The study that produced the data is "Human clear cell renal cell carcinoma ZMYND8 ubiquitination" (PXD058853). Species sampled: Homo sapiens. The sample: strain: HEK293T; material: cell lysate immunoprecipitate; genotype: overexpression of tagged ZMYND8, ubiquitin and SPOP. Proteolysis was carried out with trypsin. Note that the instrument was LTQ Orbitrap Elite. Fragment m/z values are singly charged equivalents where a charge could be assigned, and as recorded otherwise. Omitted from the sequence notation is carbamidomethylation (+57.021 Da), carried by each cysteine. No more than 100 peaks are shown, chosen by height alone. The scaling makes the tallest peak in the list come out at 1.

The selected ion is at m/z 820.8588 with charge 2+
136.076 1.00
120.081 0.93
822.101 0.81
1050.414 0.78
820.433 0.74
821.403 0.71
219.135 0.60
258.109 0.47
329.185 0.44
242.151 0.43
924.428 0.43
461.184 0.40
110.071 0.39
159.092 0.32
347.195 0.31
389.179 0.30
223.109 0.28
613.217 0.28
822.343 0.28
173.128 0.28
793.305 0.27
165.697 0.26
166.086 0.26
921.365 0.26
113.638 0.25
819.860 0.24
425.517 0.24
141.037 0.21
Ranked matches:
- QEQEDYQEMLQSL (0.99)
Theoretical neutral mass: 1639.7036 Da | Intensity explained: 40% | Bonds covered: 6 of 12 | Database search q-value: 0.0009 | Taxon: Homo sapiens | Peptide ends: one end was not made by the enzyme | Stretches of unproven order: Q1-E2, Q3-Y6, M9-L10, S12-L13
Assigned peaks: 136.08 (imm Y); 219.14 (y2); 242.15 (int(LQ)); 258.11 (b2); 329.19 (y3-H2O); 347.20 (y3); 613.22 (b5-NH3); 793.31 (b6); 921.37 (b7); 1050.41 (b8)